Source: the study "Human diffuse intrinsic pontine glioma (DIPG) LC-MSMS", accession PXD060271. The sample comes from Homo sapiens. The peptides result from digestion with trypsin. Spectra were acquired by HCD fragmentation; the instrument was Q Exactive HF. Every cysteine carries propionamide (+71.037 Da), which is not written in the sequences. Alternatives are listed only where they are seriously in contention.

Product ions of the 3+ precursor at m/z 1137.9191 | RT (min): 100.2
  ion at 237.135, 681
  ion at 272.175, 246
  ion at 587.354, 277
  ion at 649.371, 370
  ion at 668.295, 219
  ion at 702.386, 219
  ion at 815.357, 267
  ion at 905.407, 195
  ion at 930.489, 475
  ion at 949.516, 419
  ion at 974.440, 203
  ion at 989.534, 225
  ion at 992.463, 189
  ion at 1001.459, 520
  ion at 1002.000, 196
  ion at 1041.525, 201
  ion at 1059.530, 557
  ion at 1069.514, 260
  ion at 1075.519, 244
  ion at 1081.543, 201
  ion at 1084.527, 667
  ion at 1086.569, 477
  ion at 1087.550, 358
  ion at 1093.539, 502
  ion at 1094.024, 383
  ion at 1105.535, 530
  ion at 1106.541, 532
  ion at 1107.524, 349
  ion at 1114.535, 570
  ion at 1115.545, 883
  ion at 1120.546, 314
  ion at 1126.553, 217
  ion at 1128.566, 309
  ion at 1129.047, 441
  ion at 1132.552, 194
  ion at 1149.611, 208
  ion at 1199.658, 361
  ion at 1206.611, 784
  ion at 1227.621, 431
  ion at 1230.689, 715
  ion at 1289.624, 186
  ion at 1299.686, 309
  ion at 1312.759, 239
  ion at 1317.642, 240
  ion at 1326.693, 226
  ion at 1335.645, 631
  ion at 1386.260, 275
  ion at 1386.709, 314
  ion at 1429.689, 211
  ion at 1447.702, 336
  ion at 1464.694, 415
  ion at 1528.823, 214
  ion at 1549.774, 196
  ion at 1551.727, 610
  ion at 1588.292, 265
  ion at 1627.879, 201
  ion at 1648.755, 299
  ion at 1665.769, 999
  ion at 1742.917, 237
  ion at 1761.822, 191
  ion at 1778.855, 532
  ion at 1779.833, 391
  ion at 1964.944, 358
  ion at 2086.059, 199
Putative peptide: VHGSSEAFWILVEDVDSEVILHHEYFLLK
ID confidence: 0.90
Elemental formula: C160H235N37O46
Calculated monoisotopic mass: 3410.7187 Da
Matched intensity: 24%
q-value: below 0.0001
Protein match: U5 small nuclear ribonucleoprotein 200 kDa helicase (SNRNP200, O75643)
Protein positions: 1214-1242
Protein's organism: Homo sapiens
Observed mass: 3410.735 Da
Peaks accounted for:
  ion at 237.135, 681 b2
  ion at 272.175, 246 ?
  ion at 587.354, 277 ?
  ion at 649.371, 370 ?
  ion at 668.295, 219 b7
  ion at 702.386, 219 ?
  ion at 815.357, 267 b8
  ion at 905.407, 195 ?
  ion at 930.489, 475 ?
  ion at 949.516, 419 y7
  ion at 974.440, 203 ?
  ion at 989.534, 225 ?
  ion at 992.463, 189 ?
  ion at 1001.459, 520 b9
  ion at 1002.000, 196 ?
  ion at 1041.525, 201 ?
  ion at 1059.530, 557 ?
  ion at 1069.514, 260 ?
  ion at 1075.519, 244 ?
  ion at 1081.543, 201 ?
  ion at 1084.527, 667 ?
  ion at 1086.569, 477 y8
  ion at 1087.550, 358 ?
  ion at 1093.539, 502 ?
  ion at 1094.024, 383 ?
  ion at 1105.535, 530 ?
  ion at 1106.541, 532 ?
  ion at 1107.524, 349 ?
  ion at 1114.535, 570 b10
  ion at 1115.545, 883 ?
  ion at 1120.546, 314 ?
  ion at 1126.553, 217 ?
  ion at 1128.566, 309 ?
  ion at 1129.047, 441 ?
  ion at 1132.552, 194 ?
  ion at 1149.611, 208 y19++
  ion at 1199.658, 361 y9
  ion at 1206.611, 784 ?
  ion at 1227.621, 431 b11
  ion at 1230.689, 715 ?
  ion at 1289.624, 186 ?
  ion at 1299.686, 309 ?
  ion at 1312.759, 239 y10
  ion at 1317.642, 240 ?
  ion at 1326.693, 226 b12
  ion at 1335.645, 631 ?
  ion at 1386.260, 275 ?
  ion at 1386.709, 314 ?
  ion at 1429.689, 211 ?
  ion at 1447.702, 336 ?
  ion at 1464.694, 415 ?
  ion at 1528.823, 214 ?
  ion at 1549.774, 196 ?
  ion at 1551.727, 610 ?
  ion at 1588.292, 265 y27++
  ion at 1627.879, 201 y13
  ion at 1648.755, 299 ?
  ion at 1665.769, 999 ?
  ion at 1742.917, 237 y14
  ion at 1761.822, 191 ?
  ion at 1778.855, 532 ?
  ion at 1779.833, 391 ?
  ion at 1964.944, 358 ?
  ion at 2086.059, 199 y17